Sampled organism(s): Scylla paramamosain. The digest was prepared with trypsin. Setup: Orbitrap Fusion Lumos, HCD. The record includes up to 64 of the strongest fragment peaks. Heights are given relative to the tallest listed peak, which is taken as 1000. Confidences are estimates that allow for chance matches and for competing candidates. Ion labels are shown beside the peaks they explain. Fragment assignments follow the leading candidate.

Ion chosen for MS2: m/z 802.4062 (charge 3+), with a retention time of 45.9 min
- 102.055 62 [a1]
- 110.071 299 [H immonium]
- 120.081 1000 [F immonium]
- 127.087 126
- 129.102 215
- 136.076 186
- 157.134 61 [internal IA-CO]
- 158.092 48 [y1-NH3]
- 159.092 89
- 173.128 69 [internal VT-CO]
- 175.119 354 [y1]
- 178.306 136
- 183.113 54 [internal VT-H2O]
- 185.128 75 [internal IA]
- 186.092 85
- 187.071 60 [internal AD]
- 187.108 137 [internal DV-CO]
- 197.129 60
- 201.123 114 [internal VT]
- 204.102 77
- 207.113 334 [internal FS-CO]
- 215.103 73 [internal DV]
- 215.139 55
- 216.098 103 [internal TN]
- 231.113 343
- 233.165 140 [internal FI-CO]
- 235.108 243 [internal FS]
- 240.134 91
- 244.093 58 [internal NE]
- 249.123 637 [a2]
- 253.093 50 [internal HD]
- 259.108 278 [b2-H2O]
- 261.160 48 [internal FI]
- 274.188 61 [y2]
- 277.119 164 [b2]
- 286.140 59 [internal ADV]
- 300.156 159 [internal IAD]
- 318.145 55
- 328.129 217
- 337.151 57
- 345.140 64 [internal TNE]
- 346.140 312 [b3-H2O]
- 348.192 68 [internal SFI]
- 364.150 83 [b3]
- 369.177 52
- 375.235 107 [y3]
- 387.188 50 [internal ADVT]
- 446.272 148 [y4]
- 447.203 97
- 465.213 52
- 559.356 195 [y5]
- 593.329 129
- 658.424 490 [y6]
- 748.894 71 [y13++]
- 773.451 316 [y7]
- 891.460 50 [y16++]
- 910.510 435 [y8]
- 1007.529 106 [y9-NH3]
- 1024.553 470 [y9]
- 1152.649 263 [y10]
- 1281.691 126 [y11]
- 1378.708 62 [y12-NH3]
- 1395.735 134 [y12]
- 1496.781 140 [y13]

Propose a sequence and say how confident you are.
EFSFIADVTNEKNHDVLATVR
Match probability: 99%
Alternatives: n/a

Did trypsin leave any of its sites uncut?
The enzyme failed to cut after K12, giving a count of 1.

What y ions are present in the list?
y1, y2, y3, y4, y5, y6, y7, y8, y9, y10, y11, y12, y13 and y16.

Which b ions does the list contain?
b2 and b3.